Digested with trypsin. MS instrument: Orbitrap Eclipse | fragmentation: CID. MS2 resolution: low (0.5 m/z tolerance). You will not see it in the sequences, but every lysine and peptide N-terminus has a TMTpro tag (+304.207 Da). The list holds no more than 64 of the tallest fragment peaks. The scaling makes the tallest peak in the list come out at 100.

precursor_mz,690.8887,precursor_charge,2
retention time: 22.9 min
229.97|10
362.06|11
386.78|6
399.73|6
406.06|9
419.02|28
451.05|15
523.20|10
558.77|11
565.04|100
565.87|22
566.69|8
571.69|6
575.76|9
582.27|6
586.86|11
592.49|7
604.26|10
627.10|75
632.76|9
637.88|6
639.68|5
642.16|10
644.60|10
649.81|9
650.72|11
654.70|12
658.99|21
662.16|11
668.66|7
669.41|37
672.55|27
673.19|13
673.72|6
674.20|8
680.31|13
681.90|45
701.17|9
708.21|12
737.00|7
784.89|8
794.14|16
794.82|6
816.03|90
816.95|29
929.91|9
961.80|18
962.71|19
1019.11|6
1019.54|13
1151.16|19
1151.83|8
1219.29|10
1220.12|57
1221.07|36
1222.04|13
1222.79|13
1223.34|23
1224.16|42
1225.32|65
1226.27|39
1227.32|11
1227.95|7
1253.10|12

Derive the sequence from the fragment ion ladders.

The precursor at m/z 690.8887 with charge 2+ has a neutral mass of 1379.763 Da.

y ladder, read from the C-terminal end, beginning with water plus a proton (19.018):
y1 451.05: +432.03 = K(+304.21)
y? 565.04: +113.99 = perhaps N, or G + G
y? 680.31: +115.27 = D
y? 737.00: +56.69 = G
y? 794.14: +57.14 = G
y? 1019.54: +225.40 = a gap consistent with P + Q
The gap from the last y ion to the whole peptide (MH+) is 361.23, which corresponds to G with the terminal +304.21

Starting from a proton (1.007), the b series reads from the N-terminus:
b1 362.06: +361.05 = G with the terminal +304.21
b2 419.02: +56.96 = G
b4 586.86: +167.84 = a gap consistent with A + P
b? 701.17: +114.31 = perhaps N, or G + G
b? 816.03: +114.86 = D
From the final b ion to the full peptide (MH+, water subtracted): 546.73 = a gap consistent with K(+304.21) + N

These singly charged ions give only part of the sequence: GG[167.84 Da]GGD[113.99 Da]K.

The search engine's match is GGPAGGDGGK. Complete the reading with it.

167.84 = PA (calculated 168.090)
113.99 = GG (calculated 114.043)
Calculated mass 1379.765 Da; observed 1379.763 Da.

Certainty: confident, 99%
Identified fragments: 362.06: b1, 419.02: b2, 451.05: y1, 565.04: y3, 565.87: y3 isotope, 586.86: b4, 662.16: y4-H2O, 673.19: a6, 680.31: y4, 681.90: prec-H2O++, 701.17: b6, 737.00: y5, 794.14: y6, 816.03: b7, 816.95: b7 isotope, 1019.54: y9